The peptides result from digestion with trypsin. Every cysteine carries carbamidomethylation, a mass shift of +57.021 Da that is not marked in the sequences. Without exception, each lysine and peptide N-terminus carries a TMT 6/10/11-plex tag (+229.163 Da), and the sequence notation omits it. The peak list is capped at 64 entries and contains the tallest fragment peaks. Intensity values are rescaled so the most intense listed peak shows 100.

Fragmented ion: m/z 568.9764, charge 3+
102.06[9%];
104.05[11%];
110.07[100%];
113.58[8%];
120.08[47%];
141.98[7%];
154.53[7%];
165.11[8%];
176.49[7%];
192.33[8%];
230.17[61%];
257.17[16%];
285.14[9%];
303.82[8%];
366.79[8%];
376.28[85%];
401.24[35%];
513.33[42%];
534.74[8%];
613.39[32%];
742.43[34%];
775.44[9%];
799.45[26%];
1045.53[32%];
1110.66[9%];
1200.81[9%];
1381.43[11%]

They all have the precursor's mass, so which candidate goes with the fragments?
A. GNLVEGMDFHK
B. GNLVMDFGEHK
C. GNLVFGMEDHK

Select A (GNLVEGMDFHK).

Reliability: confident, 99%
Annotation:
110.07 → immonium H
376.28 → y1+
230.17 → whole tag
120.08 → immonium F
513.33 → y2+
401.24 → b2+
742.43 → b5+
1045.53 → b8+
613.39 → b4+
799.45 → b6+
257.17 → y2++
104.05 → immonium M
102.06 → immonium E
285.14 → internal FH